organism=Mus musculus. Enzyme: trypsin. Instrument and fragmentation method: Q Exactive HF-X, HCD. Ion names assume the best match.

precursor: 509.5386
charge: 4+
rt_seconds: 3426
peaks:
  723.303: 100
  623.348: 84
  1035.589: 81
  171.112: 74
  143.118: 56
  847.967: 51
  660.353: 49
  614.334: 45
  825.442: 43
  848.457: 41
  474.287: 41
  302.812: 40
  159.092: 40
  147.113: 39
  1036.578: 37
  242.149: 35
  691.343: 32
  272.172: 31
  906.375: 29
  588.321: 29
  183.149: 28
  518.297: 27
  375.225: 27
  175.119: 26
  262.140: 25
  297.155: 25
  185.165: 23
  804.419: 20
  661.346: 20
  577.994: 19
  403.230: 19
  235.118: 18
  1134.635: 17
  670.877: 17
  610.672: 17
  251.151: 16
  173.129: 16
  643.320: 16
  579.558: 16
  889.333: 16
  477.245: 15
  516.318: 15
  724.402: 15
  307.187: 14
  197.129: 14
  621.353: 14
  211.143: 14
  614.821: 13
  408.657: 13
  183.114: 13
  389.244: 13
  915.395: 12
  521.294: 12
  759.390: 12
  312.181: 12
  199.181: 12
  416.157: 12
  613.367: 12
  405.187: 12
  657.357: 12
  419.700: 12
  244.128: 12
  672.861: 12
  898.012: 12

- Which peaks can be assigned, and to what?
  143.118 [a2], 147.113 [y1], 171.112 [b2], 242.149 [b3], 312.181 [y5^2], 389.244 [y3], 477.245 [internal PHLE], 518.297 [y9^2], 623.348 [y5], 724.402 [y6], 825.442 [y7], 847.967 [y16^2], 1035.589 [y9], 1134.635 [y10]

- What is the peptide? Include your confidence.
  LGAVGGNGFKVPLTTPHLEK
Match confidence: 0.99